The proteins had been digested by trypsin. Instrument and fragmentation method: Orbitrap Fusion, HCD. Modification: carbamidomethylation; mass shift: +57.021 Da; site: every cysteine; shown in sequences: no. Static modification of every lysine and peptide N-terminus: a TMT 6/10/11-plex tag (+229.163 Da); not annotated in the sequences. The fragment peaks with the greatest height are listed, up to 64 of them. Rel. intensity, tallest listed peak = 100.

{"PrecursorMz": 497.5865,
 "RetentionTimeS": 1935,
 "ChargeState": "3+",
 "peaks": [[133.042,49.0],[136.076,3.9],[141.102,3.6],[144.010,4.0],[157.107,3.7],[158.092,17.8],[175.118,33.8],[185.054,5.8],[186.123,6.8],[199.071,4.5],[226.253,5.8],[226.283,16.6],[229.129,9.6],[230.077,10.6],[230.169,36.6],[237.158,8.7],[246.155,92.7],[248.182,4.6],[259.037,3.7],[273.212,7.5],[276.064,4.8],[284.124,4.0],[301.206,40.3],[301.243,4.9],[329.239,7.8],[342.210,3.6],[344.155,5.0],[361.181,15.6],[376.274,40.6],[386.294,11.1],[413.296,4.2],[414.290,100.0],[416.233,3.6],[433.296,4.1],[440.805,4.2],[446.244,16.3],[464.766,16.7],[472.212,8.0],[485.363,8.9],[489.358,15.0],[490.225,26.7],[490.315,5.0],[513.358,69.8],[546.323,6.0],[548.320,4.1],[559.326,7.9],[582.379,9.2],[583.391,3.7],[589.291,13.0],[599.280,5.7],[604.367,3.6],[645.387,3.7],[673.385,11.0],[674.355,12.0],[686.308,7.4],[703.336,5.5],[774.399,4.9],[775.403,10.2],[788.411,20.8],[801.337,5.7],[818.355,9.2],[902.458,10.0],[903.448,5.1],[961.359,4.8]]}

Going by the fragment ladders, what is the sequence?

Charge 3+ and m/z 497.5865 put the neutral mass of the precursor at 1489.738 Da.

Series: y; read from: C-terminus; start: water plus a proton (19.018):
y1 175.118: +156.100 = R
y2 246.155: +71.037 = A
y3 361.181: +115.026 = D
y4 490.225: +129.044 = E
y5 589.291: +99.066 = V
y6 703.336: +114.045 = N
y7 818.355: +115.019 = D
How far from the last y ion to MH+? 672.39 = a stretch of undetermined residues

b ladder from the N-terminus, baseline proton = 1.007:
b1 301.206: +300.199 = A with the terminal +229.16
b2 414.290: +113.084 = L/I
b3 513.358: +99.068 = V
b4 673.385: +160.027 = C(+57.02)
b5 788.411: +115.026 = D
b6 902.458: +114.047 = N

It matches ALVCDNVEDAR, which is 1489.740 Da by calculation. The ladders do not distinguish L from I.

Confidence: 0.99
Peaks accounted for: y1 175.118; y2 246.155; y3 361.181; y4 490.225; y5 589.291; y6 703.336; y7 818.355; b1 301.206; b2 414.290; b3 513.358; b4 673.385; b5 788.411; b6 902.458; y1-H2O 157.107; y1-NH3 158.092; y2-NH3 229.129; y3-NH3 344.155; y4-H2O 472.212; y6-NH3 686.308; y7-NH3 801.337; y8-NH3 961.359; a1 273.212; a2 386.294; a3 485.363; internal-DN 230.077; internal-CD 276.064; Imm-C(cam) 133.042; whole tag 230.169